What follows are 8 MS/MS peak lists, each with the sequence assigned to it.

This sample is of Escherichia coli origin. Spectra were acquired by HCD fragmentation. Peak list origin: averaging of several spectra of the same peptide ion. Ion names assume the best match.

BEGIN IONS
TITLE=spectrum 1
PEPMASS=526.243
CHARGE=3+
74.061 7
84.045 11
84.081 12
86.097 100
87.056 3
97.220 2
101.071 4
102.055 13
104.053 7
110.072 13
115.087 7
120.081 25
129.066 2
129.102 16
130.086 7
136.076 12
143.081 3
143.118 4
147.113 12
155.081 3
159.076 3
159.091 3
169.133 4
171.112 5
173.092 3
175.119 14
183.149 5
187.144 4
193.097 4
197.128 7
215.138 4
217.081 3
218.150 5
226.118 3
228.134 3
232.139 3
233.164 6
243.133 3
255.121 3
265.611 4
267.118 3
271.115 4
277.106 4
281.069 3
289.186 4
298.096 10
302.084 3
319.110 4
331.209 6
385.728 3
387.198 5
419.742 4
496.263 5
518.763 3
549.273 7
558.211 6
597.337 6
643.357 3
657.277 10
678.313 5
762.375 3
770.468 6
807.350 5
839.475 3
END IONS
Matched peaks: {"147.113": "y1 +K", "74.061": "y1++", "218.150": "y2 +A", "289.186": "y3 +A", "549.273": "y5 +ME", "678.313": "y6 +E", "807.350": "y7 +E", "298.096": "b2 +C[+57.0215]H", "558.211": "b4 +PY", "657.277": "b5 +V", "129.102": "y1-H2O", "130.086": "y1-NH3", "115.087": "internal AA-CO", "143.081": "internal AA", "215.138": "internal LE-CO", "243.133": "internal LE", "84.045": "imm E-H2O", "84.081": "imm K-NH3", "86.097": "imm L/I", "102.055": "imm E", "104.053": "imm M", "110.072": "imm H", "136.076": "imm Y"}
Leading candidate: C[+57.0215]HPYVLEEMEAAK
How sure: 99%
Molecular formula: C68H105N17O22S2; Share of listed intensity explained: 60%; Backbone bonds with an ion: 9 of 12

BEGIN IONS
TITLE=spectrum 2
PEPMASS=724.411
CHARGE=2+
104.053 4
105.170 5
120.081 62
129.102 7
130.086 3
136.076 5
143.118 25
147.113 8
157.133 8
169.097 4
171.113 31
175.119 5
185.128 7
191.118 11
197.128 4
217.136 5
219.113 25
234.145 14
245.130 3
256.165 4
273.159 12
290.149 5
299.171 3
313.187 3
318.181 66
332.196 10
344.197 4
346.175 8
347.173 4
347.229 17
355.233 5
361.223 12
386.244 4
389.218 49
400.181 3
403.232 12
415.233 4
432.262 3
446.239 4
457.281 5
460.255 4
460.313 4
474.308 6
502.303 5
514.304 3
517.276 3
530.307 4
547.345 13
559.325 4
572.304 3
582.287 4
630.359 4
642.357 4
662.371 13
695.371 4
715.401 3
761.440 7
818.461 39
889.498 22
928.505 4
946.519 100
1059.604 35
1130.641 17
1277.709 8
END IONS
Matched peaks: {"147.113": "y1 +K", "234.145": "y2 +S", "347.229": "y3 +L", "460.313": "y4 +I", "547.345": "y5 +S", "662.371": "y6 +D", "761.440": "y7 +V", "818.461": "y8 +G", "889.498": "y9 +A", "946.519": "y10 +G", "1059.604": "y11 +L", "530.307": "y11++", "1130.641": "y12 +A", "1277.709": "y13 +F", "171.113": "b2 +AV", "318.181": "b3 +F", "389.218": "b4 +A", "502.303": "b5 +L", "559.325": "b6 +G", "630.359": "b7 +A", "129.102": "y1-H2O", "130.086": "y1-NH3", "928.505": "y10-H2O", "143.118": "a2", "361.223": "a4", "474.308": "a5", "715.401": "p-H2O++", "157.133": "internal AL-CO", "185.128": "internal AL", "191.118": "internal FA-CO", "219.113": "internal FA", "299.171": "internal LGAG", "313.187": "internal ALGA", "332.196": "internal FAL", "120.081": "imm F"}
Leading candidate: AVFALGAGVDSILSK
How sure: 99%
Molecular formula: C66H110N16O20; Share of listed intensity explained: 83%; Backbone bonds with an ion: 13 of 14

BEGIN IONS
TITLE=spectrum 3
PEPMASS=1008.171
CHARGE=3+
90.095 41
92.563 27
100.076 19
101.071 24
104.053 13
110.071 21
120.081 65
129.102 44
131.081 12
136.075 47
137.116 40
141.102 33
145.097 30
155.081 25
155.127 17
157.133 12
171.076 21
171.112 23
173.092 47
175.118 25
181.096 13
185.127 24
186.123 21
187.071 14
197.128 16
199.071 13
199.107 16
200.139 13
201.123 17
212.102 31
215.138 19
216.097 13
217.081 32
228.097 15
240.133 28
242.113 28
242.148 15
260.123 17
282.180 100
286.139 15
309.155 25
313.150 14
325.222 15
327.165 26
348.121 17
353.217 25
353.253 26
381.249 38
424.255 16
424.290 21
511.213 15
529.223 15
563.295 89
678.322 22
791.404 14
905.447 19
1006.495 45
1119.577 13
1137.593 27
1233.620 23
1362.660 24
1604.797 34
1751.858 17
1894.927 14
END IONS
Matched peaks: {"175.118": "y1 +R", "563.295": "y5", "678.322": "y6 +D", "791.404": "y7 +L", "905.447": "y8 +N", "1006.495": "y9 +T", "1119.577": "y10 +I", "1233.620": "y11 +N", "1362.660": "y12 +E", "1604.797": "y15 +GGK", "1751.858": "y16 +F", "1137.593": "y22++", "173.092": "b2 +AT", "186.123": "y3-H2O++", "155.081": "b2-H2O", "212.102": "b3-H2O", "313.150": "b4-H2O", "529.223": "b6-H2O", "145.097": "a2", "240.133": "internal APA", "242.113": "internal TGT-H2O", "242.148": "internal VAA", "260.123": "internal TGT", "282.180": "internal PAL", "348.121": "internal SEM", "353.217": "internal APAL", "381.249": "internal PALV", "104.053": "imm M", "120.081": "imm F"}
Leading candidate: ATGTSEMAPALVAAFGGKENITNLDACITR
How sure: 90%
Molecular formula: C128H212N36O44S2; Share of listed intensity explained: 54%; Backbone bonds with an ion: 13 of 29

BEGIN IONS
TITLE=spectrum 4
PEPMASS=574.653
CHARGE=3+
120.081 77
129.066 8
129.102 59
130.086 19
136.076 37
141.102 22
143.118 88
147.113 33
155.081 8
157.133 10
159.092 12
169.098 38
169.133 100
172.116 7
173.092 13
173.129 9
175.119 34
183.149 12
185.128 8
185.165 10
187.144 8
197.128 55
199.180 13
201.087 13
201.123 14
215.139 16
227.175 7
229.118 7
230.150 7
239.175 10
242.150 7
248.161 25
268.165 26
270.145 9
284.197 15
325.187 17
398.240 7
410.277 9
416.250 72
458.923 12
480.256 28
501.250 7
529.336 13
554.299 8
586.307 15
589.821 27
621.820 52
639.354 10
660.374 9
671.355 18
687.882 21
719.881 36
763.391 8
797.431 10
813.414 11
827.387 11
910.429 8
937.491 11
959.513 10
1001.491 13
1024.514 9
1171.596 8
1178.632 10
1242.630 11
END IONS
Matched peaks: {"147.113": "y1 +K", "248.161": "y2 +T", "416.250": "y4 +PA", "529.336": "y5 +L", "660.374": "y6 +M", "797.431": "y7 +H", "1001.491": "y9 +GM[+15.9949]", "501.250": "y9++", "1171.596": "y11 +GL", "586.307": "y11++", "1242.630": "y12 +A", "621.820": "y12++", "671.355": "y13++ +V", "719.881": "y14++ +P", "480.256": "y14+++", "284.197": "b3 +AVI", "129.102": "y1-H2O", "130.086": "y1-NH3", "230.150": "y2-H2O", "398.240": "y4-H2O", "937.491": "y9-CH4SO", "554.299": "y11-CH4SO++", "1178.632": "y12-CH4SO", "589.821": "y12-CH4SO++", "639.354": "y13-CH4SO++", "687.882": "y14-CH4SO++", "143.118": "a2", "242.150": "internal AGL", "268.165": "internal PVA", "270.145": "internal PAT", "325.187": "internal PVAG"}
Leading candidate: AVIPVAGLGM[+15.9949]HMLPATK
How sure: 95%
Molecular formula: C77H132N20O20S2; Share of listed intensity explained: 52%; Backbone bonds with an ion: 11 of 16

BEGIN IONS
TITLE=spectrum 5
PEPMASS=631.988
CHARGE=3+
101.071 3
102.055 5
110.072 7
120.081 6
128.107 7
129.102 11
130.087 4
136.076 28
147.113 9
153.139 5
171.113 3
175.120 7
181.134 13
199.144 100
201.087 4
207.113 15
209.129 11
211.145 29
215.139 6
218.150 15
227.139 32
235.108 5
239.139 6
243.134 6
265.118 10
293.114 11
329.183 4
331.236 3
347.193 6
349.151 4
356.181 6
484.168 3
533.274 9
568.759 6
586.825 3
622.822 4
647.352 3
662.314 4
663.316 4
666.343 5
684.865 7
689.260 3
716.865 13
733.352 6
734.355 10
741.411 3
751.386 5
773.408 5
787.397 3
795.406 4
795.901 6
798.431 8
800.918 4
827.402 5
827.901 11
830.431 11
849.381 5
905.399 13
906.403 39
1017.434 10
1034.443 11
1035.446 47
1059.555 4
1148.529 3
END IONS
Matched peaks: {"175.120": "y1 +R", "622.822": "y10++", "666.343": "y11++ +S", "716.865": "y12++ +T", "773.408": "y13++ +L", "830.431": "y14++ +N", "235.108": "b2 +AY", "349.151": "b3 +N", "684.865": "y12-CH4SO++", "741.411": "y13-CH4SO++", "798.431": "y14-CH4SO++", "207.113": "a2", "102.055": "imm E", "136.076": "imm Y"}
Leading candidate: AYNLTSVRDPNEM[+15.9949]LVR
How sure: 90%
Molecular formula: C80H132N24O27S; Share of listed intensity explained: 18%; Backbone bonds with an ion: 6 of 15

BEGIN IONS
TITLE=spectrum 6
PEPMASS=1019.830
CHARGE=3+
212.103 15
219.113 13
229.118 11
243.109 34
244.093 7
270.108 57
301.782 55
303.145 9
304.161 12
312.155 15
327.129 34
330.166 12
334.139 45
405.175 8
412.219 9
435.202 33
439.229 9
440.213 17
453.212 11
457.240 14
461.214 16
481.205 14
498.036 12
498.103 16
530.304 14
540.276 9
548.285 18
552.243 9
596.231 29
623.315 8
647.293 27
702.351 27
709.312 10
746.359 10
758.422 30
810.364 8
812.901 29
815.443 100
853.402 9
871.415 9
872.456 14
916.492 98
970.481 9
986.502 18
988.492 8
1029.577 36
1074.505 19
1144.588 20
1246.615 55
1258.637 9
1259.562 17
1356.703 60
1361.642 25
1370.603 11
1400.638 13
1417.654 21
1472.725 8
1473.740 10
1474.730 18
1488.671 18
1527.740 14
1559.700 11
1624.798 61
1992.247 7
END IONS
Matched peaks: {"530.304": "y4", "702.351": "y6 +GD", "815.443": "y7 +L", "872.456": "y8 +G", "986.502": "y9 +N", "1246.615": "y11 +PY", "1361.642": "y12 +D", "1474.730": "y13 +I", "229.118": "b2 +DL", "330.166": "b3 +T", "312.155": "b3-H2O"}
Leading candidate: DLTINALAQDDNGEIIDPYNGLGDLQNR
How sure: 90%
Molecular formula: C129H205N37O49; Share of listed intensity explained: 22%; Backbone bonds with an ion: 10 of 27

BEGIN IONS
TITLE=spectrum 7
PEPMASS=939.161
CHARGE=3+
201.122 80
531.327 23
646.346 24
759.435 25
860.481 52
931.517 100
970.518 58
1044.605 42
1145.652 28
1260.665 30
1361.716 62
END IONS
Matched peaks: {"531.327": "y4", "646.346": "y5 +D", "759.435": "y6 +L", "860.481": "y7 +T", "931.517": "y8 +A", "1044.605": "y9 +L", "1145.652": "y10 +T", "1260.665": "y11 +D", "1361.716": "y12 +T", "970.518": "b9", "201.122": "a2"}
Leading candidate: DLSAQDKLVQQDLTDTLATLDKIDR
How sure: 90%
Molecular formula: C119H203N33O45; Share of listed intensity explained: 100%; Backbone bonds with an ion: 10 of 24

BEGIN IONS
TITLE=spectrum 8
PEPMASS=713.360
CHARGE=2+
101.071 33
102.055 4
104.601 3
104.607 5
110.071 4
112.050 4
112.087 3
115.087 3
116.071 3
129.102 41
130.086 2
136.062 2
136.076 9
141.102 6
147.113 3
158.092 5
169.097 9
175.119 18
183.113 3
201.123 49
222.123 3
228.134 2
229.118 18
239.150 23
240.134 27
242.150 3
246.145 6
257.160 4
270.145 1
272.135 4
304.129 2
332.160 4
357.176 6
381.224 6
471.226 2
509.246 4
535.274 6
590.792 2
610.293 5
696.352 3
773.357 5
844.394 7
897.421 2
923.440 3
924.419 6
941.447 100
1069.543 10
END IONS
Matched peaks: {"175.119": "y1 +R", "509.246": "y4 +GYN", "610.293": "y5 +T", "773.357": "y6 +Y", "844.394": "y7 +A", "941.447": "y8 +P", "471.226": "y8++", "1069.543": "y9 +K", "535.274": "y9++", "229.118": "b2 +DL", "357.176": "b3 +Q", "158.092": "y1-NH3", "272.135": "y2-NH3", "923.440": "y8-H2O", "924.419": "y8-NH3", "590.792": "y10-NH3++", "201.123": "a2", "141.102": "internal PA-CO", "169.097": "internal PA", "242.150": "internal LQ", "257.160": "internal QK", "332.160": "internal PAY", "101.071": "imm Q", "112.087": "imm R-NH3", "136.076": "imm Y"}
Leading candidate: DLQKPAYTGYNR
How sure: 99%
Molecular formula: C63H96N18O20; Share of listed intensity explained: 68%; Backbone bonds with an ion: 8 of 11